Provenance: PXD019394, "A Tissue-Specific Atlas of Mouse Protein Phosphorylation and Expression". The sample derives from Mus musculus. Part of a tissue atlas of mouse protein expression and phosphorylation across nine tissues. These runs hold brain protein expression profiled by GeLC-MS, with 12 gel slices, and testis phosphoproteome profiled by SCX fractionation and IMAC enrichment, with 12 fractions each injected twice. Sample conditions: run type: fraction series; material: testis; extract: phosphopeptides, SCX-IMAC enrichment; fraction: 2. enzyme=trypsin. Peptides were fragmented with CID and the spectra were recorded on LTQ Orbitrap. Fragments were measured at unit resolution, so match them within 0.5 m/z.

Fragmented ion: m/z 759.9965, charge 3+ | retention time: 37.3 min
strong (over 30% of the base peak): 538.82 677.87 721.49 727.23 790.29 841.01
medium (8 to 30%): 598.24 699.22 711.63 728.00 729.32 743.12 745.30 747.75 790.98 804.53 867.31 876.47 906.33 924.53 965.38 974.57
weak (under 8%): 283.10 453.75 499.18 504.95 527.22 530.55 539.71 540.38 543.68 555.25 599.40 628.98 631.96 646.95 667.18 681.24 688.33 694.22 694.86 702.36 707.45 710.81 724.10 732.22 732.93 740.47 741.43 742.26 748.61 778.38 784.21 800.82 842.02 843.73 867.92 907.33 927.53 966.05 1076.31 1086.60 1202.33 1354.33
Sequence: VC(cam)APVATPQPT(ph)PPC(cam)S(ph)PSPVR, 80%; alternatively VC(cam)APVATPQPT(ph)PPC(cam)SPS(ph)PVR, 20%
The doubt is over which residue is modified.
Assignments for the first candidate:
* 527.22 = b5
* 538.82 = y9^2
* 555.25 = y5
* 598.24 = b6
* 599.40 = b6 isotope
* 677.87 = y11^2
* 681.24 = b7-H2O
* 699.22 = b7
* 727.23 = precursor-H3PO4^3
* 741.43 = y13-H3PO4^2
* 778.38 = b8-H2O
* 784.21 = y7-H3PO4
* 790.29 = y13^2
* 841.01 = y14^2
* 867.31 = y15-H2O^2
* 876.47 = y15^2
* 906.33 = b9-H2O
* 924.53 = b9
* 965.38 = y17-H2O^2
* 974.57 = y17^2
* 1076.31 = y9